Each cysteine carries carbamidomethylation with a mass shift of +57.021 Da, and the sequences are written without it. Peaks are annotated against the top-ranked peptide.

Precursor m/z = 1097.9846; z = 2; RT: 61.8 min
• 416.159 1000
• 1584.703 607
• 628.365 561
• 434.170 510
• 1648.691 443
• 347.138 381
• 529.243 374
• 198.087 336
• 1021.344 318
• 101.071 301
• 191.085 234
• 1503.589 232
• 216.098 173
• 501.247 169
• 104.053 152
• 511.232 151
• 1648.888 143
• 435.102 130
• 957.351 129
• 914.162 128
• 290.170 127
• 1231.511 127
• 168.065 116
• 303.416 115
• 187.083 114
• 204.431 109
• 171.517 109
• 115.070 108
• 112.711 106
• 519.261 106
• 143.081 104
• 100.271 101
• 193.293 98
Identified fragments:
Imm-Q: 101.071
Imm-M: 104.053
a2: 191.085
internal QS-H2O: 198.087
internal QS: 216.098
y3: 290.170
b3: 347.138
b4-H2O: 416.159
b4: 434.170
b5-H2O: 529.243
y7: 628.365
y16-CH4SO: 1584.703
Proposed peptide: SMQSIPCM[Oxidation]SHSTGM[Oxidation]PLGATGL (0.90)
Elemental formula: C88H147N25O32S4; Monoisotopic mass: 2193.9527 Da; Error: +0.9 ppm; Explained intensity: 60%; Bond coverage: 4 of 20; Neutral mass: 2193.955 Da

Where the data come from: The analysed material came from Sus scrofa domesticus. The sample: material: cerebellar synaptosome AMPA receptor complexes; treatment: GluA4 nanobody (Nb74) pull-down. The proteins had been digested by trypsin. MS instrument: Q Exactive Plus | fragmentation: HCD.